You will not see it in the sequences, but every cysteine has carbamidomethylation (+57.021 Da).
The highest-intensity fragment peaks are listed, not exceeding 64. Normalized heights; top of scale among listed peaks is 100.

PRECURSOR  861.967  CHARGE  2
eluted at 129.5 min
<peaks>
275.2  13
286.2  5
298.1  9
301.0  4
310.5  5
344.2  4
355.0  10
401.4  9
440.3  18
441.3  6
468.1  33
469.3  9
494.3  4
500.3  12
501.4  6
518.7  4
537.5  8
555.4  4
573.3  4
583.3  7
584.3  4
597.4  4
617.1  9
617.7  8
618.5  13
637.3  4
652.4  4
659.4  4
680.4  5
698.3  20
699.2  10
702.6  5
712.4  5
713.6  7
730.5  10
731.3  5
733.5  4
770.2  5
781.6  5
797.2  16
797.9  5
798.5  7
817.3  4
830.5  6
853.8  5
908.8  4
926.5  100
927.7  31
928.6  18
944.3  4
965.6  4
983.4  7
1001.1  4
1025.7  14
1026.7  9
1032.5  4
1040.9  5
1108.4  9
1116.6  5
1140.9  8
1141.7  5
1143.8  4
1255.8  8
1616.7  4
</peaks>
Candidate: (pyro)-QWGIDDVPVIVQDKK
Chance of being right: 99%
Other candidates: none found
Modifications: cyclisation to pyroglutamate on the N-terminus
Monoisotopic mass: 1721.8988 Da
Matched intensity: 59%
Backbone bonds with an ion: 9 of 14
From protein: Multicopper oxidase CueO (cueO, Q8X947)
Order not shown by the fragments: Q1-W2, P8-V9, V11-D13
Peak identities: 275.2 (y2); 298.1 (b2); 355.0 (b3); 440.3 (a4); 468.1 (b4); 500.3 (y4-H2O); 555.4 (a5); 583.3 (b5); 584.3 (b5 iso1); 617.7 (y5); 680.4 (b6-H2O); 698.3 (b6); 699.2 (b6 iso1); 712.4 (y6-H2O); 730.5 (y6); 797.2 (b7); 926.5 (y8); 927.7 (y8 iso1); 965.6 (a9); 1025.7 (y9); 1026.7 (y9 iso1); 1255.8 (y11)

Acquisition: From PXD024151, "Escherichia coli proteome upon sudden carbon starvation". The biological source of the sample is Escherichia coli. The study compares the proteome of Escherichia coli in exponential growth in LB with cells that were suddenly shifted to carbon-free M9 salts for 4 hours. Each condition has two biological replicates, analysed label-free. Conditions of this sample: material: cells. enzyme=trypsin. Mass spectrometer LTQ Orbitrap Elite, fragmentation CID. MS2 resolution: low (0.5 m/z tolerance).